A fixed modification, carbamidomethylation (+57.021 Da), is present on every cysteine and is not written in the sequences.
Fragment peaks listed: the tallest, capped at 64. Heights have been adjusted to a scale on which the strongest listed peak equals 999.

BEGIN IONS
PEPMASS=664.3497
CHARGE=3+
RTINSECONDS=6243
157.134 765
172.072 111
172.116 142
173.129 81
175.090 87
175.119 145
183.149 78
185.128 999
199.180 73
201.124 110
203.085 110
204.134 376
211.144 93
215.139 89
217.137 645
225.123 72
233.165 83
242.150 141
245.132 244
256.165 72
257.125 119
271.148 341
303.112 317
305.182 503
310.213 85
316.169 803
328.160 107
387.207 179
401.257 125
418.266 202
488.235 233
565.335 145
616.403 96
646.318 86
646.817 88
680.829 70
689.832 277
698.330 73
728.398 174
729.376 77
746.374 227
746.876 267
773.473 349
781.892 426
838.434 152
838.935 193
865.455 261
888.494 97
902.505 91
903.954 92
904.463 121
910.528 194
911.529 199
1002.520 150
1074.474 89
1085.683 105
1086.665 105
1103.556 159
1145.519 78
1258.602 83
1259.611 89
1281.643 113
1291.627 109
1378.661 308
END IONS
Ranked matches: {"LAMIAISGMTHHYFLTGK": 0.99}
Modified residues: none
Calculated monoisotopic mass: 1990.0169 Da
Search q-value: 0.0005
Stretches of unproven order: L1-A2, G8-M9, G17-K18
Interpreted peaks: 204.134 [y2], 305.182 [y3], 418.266 [y4], 565.335 [y5], 728.398 [y6], 865.455 [y7], 1002.520 [y8], 1103.556 [y9], 1291.627 [y11], 646.318 [y11 2+], 1378.661 [y12], 689.832 [y12 2+], 746.374 [y13 2+], 781.892 [y14 2+], 838.434 [y15 2+], 903.954 [y16 2+], 185.128 [b2], 316.169 [b3], 201.124 [y4-NH3 2+], 680.829 [y12-H2O 2+], 157.134 [a2], 175.090 [int. AM-CO], 203.085 [int. AM], 215.139 [int. LT], 217.137 [int. MI-CO], 245.132 [int. MI], 387.207 [int. AMIA], 646.817 [y11 2+ M+1], 746.876 [y13 2+ M+1], 838.935 [y15 2+ M+1], 904.463 [y16 2+ M+1]

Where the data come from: Protease for the digest: trypsin. MS used: Q Exactive.